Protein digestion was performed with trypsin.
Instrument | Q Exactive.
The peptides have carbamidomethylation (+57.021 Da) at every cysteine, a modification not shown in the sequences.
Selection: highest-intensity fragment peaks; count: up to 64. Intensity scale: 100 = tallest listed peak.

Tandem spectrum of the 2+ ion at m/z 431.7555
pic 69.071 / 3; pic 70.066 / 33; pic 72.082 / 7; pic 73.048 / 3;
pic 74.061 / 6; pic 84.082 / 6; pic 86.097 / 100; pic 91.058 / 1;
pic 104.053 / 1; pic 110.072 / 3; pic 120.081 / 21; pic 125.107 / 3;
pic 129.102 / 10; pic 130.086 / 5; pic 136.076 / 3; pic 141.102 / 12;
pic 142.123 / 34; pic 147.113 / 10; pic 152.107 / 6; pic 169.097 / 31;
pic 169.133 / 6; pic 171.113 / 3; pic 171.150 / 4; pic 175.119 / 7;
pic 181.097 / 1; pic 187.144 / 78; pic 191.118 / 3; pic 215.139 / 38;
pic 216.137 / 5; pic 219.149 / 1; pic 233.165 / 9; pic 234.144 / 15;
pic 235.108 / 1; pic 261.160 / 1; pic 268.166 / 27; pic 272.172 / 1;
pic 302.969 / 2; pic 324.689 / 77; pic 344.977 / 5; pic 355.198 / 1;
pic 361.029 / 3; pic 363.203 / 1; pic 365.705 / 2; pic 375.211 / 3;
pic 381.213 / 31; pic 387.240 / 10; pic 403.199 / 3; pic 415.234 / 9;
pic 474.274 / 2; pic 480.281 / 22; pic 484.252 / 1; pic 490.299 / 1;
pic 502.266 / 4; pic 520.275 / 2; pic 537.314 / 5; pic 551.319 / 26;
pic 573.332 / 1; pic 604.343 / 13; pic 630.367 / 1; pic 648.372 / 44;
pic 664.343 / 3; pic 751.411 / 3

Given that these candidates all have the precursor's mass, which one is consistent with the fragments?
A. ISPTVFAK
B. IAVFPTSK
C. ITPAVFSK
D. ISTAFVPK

ITPAVFSK, listed as C. b and y ions that find a matching peak: 2 for A, 3 for B, 9 for C and 4 for D.

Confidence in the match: very strong, 99%
Labelled peaks: 86.097 = immonium L/I, 187.144 = a2+, 324.689 = y6++, 648.372 = y6+, 215.139 = b2+, 70.066 = immonium P, 381.213 = y3+, 169.097 = PA internal, 268.166 = PAV internal, 551.319 = y5+, 480.281 = y4+, 120.081 = immonium F, 234.144 = y2+, 141.102 = PA-CO internal, 147.113 = y1+, 129.102 = y1-H2O+, 415.234 = PAVF internal, 72.082 = immonium V, 84.082 = immonium K-NH3, 74.061 = immonium T, 216.137 = y2-H2O+, 130.086 = y1-NH3+, 502.266 = PAVFS internal, 375.211 = y7++, 171.113 = AV internal, 630.367 = y6-H2O+, 235.108 = FS internal, 363.203 = y3-H2O+